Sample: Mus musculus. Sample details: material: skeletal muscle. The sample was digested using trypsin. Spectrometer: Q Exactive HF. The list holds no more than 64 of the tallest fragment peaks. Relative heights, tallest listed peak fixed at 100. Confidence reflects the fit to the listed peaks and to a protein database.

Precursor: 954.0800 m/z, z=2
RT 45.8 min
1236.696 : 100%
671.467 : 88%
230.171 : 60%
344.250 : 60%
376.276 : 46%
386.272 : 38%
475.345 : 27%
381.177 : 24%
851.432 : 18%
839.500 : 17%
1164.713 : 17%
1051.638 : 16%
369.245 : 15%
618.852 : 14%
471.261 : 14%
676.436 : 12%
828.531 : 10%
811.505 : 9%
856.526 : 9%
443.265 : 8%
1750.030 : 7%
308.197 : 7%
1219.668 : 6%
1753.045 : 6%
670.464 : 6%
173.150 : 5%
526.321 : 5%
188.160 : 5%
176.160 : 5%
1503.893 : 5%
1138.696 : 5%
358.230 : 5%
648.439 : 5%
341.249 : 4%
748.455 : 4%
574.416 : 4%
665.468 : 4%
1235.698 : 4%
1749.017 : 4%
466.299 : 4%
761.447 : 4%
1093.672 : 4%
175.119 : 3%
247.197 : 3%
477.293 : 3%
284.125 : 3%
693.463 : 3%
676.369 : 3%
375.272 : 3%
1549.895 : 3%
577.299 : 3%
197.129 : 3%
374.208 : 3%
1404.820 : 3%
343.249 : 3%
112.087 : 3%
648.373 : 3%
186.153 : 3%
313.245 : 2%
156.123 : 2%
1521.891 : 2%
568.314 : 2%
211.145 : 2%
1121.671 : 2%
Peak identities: 112.087 is Imm-R-NH3 | 197.129 is int(PV) | 211.145 is int(PL) | 230.171 is whole tag | 284.125 is int(PAD) | 308.197 is int(PPL) | 374.208 is int(PLY) | 376.276 is y1 | 381.177 is int(PPAD) | 386.272 is b1 | 466.299 is b2-NH3 | 471.261 is int(PPLY) | 475.345 is y2 | 477.293 is b6²⁺ | 526.321 is y8²⁺ | 568.314 is int(PPLYP) | 574.416 is y3 | 577.299 is int(PPADPV) | 618.852 is b9²⁺ | 665.468 is a4 | 671.467 is y4 | 676.436 is b4-NH3 | 693.463 is b4 | 761.447 is y12²⁺ | 828.531 is a5 | 839.500 is b5-NH3 | 856.526 is b5 | 1051.638 is y8 | 1093.672 is a8 | 1121.671 is b8 | 1219.668 is b9-NH3 | 1236.696 is b9 | 1503.893 is y12-H2O | 1521.891 is y12
Candidates:
- (tmt)-RPPLYPPADPVVK(tmt) (99%)
Calculated mass: 1906.1446 Da | Intensity explained: 71% | Precursor neutral mass: 1906.145 Da | Order taken from the database: P2-L4, P7-A8